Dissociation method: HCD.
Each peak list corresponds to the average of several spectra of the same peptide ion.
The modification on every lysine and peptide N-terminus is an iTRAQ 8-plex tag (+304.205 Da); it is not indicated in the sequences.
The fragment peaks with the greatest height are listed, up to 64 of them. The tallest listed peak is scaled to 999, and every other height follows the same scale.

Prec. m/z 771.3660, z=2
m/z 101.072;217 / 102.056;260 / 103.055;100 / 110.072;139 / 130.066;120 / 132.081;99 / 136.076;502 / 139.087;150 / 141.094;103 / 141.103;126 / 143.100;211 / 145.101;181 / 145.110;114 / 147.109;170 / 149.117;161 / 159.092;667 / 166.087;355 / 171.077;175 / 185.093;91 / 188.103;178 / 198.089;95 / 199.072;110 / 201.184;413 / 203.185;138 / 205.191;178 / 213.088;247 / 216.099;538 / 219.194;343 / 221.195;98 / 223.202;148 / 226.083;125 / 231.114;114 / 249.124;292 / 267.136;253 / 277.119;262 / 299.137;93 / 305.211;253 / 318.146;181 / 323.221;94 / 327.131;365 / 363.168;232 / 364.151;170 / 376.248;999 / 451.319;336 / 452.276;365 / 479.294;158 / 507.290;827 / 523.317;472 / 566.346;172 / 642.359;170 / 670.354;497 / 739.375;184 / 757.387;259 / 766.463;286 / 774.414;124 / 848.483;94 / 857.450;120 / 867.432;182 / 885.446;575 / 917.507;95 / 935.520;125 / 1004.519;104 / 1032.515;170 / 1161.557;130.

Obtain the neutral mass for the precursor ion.
Neutral mass: 1540.717 Da; formula: (m/z − 1.00728) × 2.

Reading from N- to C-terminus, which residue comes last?
Phenylalanine, i.e. F.

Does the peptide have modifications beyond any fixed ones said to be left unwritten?
No, nothing to report.

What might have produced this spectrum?
AMYSQFENTF (confidence 99%)

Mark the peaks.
{"immonium Q": 101.072, "immonium E": 102.056, "immonium Y": 136.076, "y1+": 166.087, "y2-H2O+": 249.124, "y2+": 267.136, "whole tag": 305.211, "y3-H2O+": 363.168, "y3-NH3+": 364.151, "b1+": 376.248, "a2+": 479.294, "b2+": 507.290, "a3+": 642.359, "b3+": 670.354, "b4-H2O+": 739.375, "b4+": 757.387, "a5+": 857.450, "b5-H2O+": 867.432, "b5+": 885.446, "a6+": 1004.519, "b6+": 1032.515, "b7+": 1161.557}

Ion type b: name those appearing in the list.
b1, b2, b3, b4, b5, b6 and b7.

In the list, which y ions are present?
y1 and y2.

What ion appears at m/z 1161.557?
That peak, m/z 1161.557, is b7+: the first 7 residues (AMYSQFE), charge 1+.

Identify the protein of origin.
Respiratory nitrate reductase 1 beta chain (narH, P11349), residues 167 to 176.